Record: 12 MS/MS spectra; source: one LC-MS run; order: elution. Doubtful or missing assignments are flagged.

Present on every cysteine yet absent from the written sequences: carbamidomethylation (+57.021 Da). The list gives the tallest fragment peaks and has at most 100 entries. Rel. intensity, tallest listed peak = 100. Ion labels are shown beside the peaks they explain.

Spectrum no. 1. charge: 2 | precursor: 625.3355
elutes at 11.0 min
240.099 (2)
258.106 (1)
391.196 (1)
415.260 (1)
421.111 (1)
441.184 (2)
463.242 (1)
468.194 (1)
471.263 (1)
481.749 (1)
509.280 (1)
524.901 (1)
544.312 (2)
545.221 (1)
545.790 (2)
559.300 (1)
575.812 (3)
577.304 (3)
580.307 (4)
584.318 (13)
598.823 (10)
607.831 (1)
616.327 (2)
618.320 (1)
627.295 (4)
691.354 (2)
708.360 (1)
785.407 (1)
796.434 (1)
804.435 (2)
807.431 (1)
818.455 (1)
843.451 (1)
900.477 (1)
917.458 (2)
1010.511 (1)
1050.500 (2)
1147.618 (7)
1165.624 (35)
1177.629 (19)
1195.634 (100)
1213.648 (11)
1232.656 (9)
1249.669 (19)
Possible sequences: none found
Neutral mass: 1248.656 Da

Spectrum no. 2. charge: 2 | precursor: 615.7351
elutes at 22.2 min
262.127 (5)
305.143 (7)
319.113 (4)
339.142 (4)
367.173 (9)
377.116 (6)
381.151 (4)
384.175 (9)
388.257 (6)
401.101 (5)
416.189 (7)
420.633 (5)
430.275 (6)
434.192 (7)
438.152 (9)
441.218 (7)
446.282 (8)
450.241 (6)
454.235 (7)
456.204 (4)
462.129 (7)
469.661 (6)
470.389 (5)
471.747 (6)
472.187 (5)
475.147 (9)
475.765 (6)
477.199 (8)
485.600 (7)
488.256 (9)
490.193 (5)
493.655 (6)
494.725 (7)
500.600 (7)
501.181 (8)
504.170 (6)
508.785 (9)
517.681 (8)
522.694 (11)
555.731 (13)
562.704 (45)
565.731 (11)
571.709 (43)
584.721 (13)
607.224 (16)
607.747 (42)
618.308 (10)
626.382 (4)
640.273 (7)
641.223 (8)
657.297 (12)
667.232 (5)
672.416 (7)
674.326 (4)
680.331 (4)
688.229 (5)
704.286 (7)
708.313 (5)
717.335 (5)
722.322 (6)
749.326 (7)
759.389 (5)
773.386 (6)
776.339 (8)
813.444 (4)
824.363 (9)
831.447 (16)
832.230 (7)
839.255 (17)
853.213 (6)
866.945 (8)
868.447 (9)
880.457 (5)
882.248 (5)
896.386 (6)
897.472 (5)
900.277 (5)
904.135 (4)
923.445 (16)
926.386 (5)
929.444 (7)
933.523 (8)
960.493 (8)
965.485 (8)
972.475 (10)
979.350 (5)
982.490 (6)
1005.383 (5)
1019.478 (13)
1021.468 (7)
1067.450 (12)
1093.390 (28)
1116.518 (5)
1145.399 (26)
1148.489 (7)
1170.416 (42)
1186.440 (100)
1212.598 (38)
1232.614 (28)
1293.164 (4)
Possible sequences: unidentified
Neutral mass: 1229.456 Da

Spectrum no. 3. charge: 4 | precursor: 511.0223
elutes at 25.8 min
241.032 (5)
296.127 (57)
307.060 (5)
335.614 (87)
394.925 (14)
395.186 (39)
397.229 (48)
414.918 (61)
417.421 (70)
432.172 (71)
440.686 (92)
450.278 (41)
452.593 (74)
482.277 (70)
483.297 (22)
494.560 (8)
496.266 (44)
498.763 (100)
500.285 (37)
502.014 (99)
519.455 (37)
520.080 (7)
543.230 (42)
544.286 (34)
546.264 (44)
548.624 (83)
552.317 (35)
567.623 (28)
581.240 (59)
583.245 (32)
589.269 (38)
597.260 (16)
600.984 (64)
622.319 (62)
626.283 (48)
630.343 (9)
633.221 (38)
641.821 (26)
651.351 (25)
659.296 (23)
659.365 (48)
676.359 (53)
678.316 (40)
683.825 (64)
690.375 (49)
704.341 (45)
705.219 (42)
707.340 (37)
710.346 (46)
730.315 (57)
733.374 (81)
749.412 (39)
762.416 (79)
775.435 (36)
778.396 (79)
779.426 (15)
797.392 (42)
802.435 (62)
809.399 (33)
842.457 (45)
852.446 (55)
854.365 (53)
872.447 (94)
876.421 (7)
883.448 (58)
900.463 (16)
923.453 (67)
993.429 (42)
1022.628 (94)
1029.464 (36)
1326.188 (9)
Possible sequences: no peptide assigned
Neutral mass: 2040.060 Da

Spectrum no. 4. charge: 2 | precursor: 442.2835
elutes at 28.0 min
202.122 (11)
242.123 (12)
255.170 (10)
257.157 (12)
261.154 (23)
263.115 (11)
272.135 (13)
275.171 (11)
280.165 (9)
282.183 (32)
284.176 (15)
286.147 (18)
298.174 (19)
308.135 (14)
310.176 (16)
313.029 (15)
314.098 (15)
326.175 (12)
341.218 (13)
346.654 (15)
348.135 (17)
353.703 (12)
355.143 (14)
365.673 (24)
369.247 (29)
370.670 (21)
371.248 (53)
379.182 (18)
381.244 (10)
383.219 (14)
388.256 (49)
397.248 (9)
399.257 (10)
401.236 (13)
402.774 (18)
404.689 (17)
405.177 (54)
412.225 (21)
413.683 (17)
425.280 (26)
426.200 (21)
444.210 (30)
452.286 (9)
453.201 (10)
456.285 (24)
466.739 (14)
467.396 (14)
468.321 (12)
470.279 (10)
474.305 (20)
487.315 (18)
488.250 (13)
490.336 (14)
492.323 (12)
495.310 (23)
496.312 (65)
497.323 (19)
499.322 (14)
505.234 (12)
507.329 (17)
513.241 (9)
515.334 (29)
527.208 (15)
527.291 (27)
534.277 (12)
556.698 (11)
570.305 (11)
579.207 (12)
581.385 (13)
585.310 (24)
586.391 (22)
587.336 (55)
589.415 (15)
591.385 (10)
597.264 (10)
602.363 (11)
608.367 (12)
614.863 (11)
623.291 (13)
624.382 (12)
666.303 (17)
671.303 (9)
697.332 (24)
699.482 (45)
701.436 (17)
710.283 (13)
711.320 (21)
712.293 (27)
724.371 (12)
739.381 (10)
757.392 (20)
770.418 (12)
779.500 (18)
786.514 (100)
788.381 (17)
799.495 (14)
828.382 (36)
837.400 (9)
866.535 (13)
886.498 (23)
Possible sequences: no confident match
Neutral mass: 882.552 Da

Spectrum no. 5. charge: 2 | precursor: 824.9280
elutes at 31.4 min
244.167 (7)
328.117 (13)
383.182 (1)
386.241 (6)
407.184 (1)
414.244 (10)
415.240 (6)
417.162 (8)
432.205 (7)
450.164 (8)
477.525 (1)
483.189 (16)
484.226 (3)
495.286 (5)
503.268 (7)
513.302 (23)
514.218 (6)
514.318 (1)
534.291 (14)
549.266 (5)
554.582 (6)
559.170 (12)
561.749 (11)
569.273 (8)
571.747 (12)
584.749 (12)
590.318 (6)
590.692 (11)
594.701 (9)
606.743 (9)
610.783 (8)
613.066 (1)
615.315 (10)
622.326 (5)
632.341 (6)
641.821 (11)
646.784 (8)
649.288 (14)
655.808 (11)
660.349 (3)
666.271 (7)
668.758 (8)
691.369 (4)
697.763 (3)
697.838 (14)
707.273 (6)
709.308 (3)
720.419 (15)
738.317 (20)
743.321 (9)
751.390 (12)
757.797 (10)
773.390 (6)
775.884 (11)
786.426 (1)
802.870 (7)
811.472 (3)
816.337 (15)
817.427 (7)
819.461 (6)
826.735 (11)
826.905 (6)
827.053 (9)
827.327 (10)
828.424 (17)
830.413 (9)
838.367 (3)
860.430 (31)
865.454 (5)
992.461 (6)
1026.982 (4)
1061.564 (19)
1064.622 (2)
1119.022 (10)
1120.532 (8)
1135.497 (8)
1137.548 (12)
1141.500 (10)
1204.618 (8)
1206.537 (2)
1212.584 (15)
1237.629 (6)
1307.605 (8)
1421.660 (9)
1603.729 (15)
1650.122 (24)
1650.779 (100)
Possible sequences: no peptide assigned
Neutral mass: 1647.841 Da

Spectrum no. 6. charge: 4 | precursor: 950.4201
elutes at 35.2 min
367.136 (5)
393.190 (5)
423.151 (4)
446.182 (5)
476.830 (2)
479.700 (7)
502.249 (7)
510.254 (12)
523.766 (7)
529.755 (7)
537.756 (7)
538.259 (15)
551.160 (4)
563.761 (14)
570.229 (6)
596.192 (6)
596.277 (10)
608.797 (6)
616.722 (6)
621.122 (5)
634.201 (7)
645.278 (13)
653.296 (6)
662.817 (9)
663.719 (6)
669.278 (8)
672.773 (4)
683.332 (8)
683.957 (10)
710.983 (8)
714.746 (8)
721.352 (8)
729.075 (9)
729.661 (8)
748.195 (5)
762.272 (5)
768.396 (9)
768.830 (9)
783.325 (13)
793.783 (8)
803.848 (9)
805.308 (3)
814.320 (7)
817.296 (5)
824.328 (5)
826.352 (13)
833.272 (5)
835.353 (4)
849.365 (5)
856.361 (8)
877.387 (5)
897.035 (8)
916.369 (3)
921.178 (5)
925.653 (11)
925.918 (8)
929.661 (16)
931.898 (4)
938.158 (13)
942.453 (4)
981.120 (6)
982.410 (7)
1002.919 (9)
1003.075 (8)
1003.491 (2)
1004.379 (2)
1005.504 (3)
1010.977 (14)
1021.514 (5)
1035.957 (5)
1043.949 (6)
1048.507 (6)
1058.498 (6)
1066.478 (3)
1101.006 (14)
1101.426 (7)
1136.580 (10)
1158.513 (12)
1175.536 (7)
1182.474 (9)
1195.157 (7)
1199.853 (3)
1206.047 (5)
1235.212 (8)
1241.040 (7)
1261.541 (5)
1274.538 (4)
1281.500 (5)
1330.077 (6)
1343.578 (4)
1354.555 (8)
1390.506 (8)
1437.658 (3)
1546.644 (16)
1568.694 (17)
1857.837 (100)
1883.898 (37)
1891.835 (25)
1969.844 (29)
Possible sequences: none found
Neutral mass: 3797.651 Da

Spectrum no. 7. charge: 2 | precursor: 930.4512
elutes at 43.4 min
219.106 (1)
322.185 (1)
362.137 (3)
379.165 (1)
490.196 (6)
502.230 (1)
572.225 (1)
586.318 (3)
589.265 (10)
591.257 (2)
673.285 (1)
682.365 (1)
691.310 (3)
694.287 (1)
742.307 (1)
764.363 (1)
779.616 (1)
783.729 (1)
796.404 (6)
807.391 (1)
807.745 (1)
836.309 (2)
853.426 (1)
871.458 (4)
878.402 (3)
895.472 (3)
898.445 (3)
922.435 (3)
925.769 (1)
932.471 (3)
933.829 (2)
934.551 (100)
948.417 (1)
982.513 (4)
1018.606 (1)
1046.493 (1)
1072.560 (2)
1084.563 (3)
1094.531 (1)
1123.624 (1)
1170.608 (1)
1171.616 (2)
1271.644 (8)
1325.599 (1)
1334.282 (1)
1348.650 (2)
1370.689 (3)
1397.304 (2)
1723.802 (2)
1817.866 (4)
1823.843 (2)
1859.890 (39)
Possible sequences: unknown
Neutral mass: 1858.888 Da

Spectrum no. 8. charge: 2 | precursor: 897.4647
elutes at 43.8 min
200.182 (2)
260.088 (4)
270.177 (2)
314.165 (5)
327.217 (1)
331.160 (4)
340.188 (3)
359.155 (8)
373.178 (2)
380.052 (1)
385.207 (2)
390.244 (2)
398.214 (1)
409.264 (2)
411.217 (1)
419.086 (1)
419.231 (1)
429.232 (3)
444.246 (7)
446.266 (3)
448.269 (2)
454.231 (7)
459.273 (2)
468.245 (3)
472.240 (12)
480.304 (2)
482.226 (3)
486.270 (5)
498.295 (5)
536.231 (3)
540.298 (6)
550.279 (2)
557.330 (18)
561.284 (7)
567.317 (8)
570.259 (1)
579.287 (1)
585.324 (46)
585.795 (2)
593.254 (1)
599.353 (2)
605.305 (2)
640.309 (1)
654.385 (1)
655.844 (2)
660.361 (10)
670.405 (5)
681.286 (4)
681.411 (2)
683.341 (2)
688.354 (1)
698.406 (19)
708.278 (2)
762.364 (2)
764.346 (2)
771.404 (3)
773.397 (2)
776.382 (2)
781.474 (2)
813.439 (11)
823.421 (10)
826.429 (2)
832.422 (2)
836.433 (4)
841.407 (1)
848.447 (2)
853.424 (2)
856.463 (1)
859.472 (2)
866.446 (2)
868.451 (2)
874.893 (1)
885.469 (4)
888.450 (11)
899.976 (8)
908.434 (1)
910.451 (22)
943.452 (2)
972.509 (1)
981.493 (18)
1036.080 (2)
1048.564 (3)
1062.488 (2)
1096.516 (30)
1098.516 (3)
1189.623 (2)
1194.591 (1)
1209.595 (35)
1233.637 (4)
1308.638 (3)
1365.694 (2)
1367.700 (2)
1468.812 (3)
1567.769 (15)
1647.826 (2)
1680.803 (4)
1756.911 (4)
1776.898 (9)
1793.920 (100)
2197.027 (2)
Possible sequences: none found
Neutral mass: 1792.915 Da

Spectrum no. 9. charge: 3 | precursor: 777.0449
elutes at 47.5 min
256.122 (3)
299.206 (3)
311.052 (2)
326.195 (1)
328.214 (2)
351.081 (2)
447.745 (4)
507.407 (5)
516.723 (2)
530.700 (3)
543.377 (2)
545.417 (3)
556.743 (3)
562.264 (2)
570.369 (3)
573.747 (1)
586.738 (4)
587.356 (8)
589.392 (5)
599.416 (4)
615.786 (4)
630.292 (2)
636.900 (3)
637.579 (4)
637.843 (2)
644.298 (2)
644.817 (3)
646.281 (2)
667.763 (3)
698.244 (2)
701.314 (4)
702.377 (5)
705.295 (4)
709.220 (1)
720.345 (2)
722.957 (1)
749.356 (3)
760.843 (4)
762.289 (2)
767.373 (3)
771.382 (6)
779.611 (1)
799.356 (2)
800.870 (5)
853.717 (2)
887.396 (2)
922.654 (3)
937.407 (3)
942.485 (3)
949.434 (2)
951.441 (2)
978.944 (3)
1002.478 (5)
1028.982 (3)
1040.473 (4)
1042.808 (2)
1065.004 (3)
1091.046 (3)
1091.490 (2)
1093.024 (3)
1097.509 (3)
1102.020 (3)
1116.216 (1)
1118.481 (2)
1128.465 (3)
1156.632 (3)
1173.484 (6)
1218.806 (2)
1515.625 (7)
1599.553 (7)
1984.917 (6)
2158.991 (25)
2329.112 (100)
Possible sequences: no confident match
Neutral mass: 2328.113 Da

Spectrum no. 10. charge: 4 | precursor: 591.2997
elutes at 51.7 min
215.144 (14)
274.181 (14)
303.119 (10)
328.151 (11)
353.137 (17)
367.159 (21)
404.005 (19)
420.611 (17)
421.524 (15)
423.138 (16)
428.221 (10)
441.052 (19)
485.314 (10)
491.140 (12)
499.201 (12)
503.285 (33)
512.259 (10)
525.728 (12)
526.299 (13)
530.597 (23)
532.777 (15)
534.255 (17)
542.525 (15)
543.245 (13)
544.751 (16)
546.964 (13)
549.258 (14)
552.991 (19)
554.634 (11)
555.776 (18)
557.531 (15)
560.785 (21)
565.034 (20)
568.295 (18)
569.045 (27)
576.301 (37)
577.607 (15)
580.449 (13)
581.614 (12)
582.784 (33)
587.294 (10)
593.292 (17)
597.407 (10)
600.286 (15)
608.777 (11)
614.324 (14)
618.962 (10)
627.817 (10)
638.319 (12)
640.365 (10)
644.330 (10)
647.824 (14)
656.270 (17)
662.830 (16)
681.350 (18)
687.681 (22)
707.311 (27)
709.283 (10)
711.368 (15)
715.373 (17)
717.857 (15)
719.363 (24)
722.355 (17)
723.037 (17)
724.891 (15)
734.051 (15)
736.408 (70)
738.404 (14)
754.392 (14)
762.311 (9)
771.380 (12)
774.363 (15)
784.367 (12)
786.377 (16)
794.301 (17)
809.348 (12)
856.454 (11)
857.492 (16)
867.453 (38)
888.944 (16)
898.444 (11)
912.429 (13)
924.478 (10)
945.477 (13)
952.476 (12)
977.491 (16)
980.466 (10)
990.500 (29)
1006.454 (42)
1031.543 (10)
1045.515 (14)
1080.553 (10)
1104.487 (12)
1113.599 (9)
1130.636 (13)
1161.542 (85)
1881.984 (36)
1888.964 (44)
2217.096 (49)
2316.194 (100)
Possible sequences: not identified
Neutral mass: 2361.170 Da

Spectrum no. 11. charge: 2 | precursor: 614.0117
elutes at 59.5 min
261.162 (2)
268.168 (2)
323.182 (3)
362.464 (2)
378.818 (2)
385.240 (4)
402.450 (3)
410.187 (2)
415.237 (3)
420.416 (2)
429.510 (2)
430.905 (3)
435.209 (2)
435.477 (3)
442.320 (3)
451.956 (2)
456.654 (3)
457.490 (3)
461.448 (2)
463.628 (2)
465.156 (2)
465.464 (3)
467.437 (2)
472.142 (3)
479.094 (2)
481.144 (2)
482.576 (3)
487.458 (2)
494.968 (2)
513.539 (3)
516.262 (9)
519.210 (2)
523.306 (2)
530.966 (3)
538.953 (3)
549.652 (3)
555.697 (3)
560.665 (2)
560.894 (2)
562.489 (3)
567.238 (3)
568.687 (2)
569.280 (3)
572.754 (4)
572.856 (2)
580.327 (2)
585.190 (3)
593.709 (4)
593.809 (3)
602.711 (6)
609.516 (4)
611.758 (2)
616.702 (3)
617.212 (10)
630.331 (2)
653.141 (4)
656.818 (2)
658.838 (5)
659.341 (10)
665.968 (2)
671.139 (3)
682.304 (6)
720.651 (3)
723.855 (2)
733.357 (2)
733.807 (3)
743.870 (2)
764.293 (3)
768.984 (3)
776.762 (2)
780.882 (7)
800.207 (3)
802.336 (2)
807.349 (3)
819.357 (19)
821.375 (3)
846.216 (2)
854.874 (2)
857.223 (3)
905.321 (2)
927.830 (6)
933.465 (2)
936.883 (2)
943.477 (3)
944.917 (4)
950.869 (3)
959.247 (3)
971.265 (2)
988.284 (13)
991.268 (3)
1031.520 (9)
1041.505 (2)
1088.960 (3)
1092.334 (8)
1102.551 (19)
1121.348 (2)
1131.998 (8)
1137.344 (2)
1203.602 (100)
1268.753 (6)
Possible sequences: unassigned
Neutral mass: 1226.009 Da

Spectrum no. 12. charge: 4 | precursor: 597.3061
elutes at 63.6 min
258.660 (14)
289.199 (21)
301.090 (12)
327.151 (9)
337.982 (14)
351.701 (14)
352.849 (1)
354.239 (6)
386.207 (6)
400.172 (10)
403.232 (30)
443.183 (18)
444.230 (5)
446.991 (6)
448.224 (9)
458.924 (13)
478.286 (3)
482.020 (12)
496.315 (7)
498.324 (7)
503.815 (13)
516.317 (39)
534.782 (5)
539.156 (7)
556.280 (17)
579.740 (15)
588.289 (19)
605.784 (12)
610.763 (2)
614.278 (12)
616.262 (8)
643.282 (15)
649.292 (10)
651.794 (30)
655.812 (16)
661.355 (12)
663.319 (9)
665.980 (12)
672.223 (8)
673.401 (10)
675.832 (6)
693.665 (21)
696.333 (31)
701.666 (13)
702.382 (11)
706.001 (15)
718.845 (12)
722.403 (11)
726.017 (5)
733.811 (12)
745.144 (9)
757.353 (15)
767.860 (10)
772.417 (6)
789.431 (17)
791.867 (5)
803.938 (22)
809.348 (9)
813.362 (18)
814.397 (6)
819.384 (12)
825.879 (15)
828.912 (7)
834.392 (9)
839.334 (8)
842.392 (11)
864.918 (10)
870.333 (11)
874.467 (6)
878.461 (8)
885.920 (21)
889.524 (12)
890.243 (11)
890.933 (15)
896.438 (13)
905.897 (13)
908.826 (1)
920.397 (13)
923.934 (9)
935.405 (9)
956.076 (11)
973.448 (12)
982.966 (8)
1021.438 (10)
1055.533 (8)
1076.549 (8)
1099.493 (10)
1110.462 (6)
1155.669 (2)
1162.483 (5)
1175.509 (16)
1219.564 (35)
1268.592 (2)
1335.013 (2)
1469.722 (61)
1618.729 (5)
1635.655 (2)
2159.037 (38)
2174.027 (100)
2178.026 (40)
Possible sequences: unidentified
Neutral mass: 2385.195 Da

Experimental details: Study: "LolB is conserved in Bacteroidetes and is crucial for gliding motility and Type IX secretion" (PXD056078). Sample source (organism): Flavobacterium johnsoniae. Outer membrane fractions of Flavobacterium johnsoniae wild type and lolA1 or lolB1 deletion strains grown in rich CYE medium were compared by label-free proteomics. The aim was to see which outer membrane proteins and lipoproteins, especially gliding and Type IX secretion components, depend on LolA1 and LolB1. Proteolysis was carried out with trypsin. Instrument for these spectra: timsTOF Pro.